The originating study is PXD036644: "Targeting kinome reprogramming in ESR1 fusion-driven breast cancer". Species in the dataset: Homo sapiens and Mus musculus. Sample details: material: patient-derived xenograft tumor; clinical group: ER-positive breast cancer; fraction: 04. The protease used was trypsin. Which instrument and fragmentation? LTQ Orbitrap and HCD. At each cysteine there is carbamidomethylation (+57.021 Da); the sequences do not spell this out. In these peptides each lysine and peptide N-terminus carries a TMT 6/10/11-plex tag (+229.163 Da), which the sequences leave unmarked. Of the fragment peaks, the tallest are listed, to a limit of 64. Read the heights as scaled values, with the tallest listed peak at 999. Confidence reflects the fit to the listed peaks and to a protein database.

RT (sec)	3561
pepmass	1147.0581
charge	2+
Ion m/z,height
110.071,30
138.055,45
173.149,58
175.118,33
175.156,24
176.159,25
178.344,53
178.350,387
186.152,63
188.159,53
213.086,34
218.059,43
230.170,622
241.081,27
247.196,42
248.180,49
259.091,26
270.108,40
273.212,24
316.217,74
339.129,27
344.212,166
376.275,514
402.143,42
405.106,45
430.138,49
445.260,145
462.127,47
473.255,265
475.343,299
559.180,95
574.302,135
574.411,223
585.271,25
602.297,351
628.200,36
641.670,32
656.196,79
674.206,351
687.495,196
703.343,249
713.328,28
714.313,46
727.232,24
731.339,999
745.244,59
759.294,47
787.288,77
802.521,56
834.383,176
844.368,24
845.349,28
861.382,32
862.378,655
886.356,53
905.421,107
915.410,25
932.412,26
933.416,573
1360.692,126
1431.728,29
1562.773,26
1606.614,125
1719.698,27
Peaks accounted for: y1 +K 376.275 | y2 +V 475.343 | y3 +V 574.411 | y4 +I 687.495 | y5 +D 802.521 | y10 1360.692 | y11 +A 1431.728 | y12 +M 1562.773 | b1 +N 344.212 | b2 +E 473.255 | b3 +E 602.297 | b4 +E 731.339 | b5 +M 862.378 | b6 +A 933.416 | b12 1606.614 | b13 +I 1719.698 | b3-NH3 585.271 | b4-H2O 713.328 | b4-NH3 714.313 | b5-H2O 844.368 | b5-NH3 845.349 | b6-H2O 915.410 | a1 316.217 | a2 445.260 | a3 574.302 | a4 703.343 | a5 834.383 | a6 905.421 | int. PD 213.086 | int. GC 218.059 | int. EE-H2O 241.081 | int. EE 259.091 | int. PDG 270.108 | int. CED 405.106 | int. PDGC 430.138 | int. DGCE 462.127 | int. PDGCE 559.180 | int. PDGCED 674.206 | intact tag 230.170
Best match: NEEEMAPDGCEDIVVK
Match confidence: secure
Formula: C90[13C]8H159N21[15N]2O35S2; Bond coverage: 11 of 15; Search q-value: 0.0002; From protein: Microtubule-associated protein 9 (MAP9, Q49MG5); Precursor neutral mass: 2292.102 Da